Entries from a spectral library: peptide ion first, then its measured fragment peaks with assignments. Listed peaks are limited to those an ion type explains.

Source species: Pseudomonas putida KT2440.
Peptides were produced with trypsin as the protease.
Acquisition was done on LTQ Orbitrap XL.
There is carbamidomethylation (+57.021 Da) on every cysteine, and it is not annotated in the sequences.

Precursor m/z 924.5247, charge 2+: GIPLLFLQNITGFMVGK
m/z: 129.102; Int: 30 (y1-H2O)
m/z: 143.117; Int: 15 (a2)
m/z: 147.112; Int: 32 (y1)
m/z: 183.149; Int: 75 (int. IP-CO)
m/z: 204.134; Int: 47 (y2)
m/z: 211.144; Int: 100 (int. IP)
m/z: 268.165; Int: 50 (b3)
m/z: 303.202; Int: 8 (y3)
m/z: 324.227; Int: 57 (int. IPL)
m/z: 381.251; Int: 43 (b4)
m/z: 638.331; Int: 14 (y6)
m/z: 739.379; Int: 45 (y7)
m/z: 966.500; Int: 43 (y9)
m/z: 1094.563; Int: 36 (y10)
m/z: 1354.713; Int: 71 (y12)
m/z: 1467.796; Int: 8 (y13)
Probability: 0.99